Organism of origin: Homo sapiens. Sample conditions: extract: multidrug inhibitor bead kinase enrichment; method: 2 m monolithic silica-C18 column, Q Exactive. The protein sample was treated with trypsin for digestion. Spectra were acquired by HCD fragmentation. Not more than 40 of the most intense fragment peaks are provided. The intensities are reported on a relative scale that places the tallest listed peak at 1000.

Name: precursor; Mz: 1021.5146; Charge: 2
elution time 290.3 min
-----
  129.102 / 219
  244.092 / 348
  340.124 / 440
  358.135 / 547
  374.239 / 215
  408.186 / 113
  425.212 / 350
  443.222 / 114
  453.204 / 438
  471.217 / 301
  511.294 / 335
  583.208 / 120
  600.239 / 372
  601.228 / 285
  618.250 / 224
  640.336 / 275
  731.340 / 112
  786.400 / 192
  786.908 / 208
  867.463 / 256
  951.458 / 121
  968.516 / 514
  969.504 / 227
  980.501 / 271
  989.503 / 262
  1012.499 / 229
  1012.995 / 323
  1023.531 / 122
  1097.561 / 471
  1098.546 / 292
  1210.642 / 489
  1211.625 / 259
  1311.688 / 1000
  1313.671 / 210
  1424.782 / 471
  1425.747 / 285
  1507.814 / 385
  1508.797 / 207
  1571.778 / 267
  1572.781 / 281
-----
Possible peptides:
#1 ENNIM[Oxidation]ITLETNIEHNLK [0.99]
Intensity explained: 72% | Protein: STE20-like serine/threonine-protein kinase (SLK, Q9H2G2) | Protein positions: 452-468 | Taxon: Homo sapiens | Observed mass: 2041.015 Da | Order not shown by the fragments: E1-N2, N11-I12, N15-K17
Fragment assignments:
y3 374.239
y4 511.294
y5 640.336
y7 867.463
y8 968.516
y9 1097.561
y10 1210.642
y11 1311.688
y12 1424.782
y13^2 786.400
b2 244.092
b3 358.135
b4 471.217
b5 618.250
b6 731.340
y1-H2O 129.102
y13-CH4SO 1507.814
b3-H2O 340.124
b4-H2O 453.204
b5-H2O 600.239
b5-NH3 601.228
a4 443.222
precursor-H2O^2 1012.499
precursor-NH3^2 1012.995
y13^2 M+1 786.908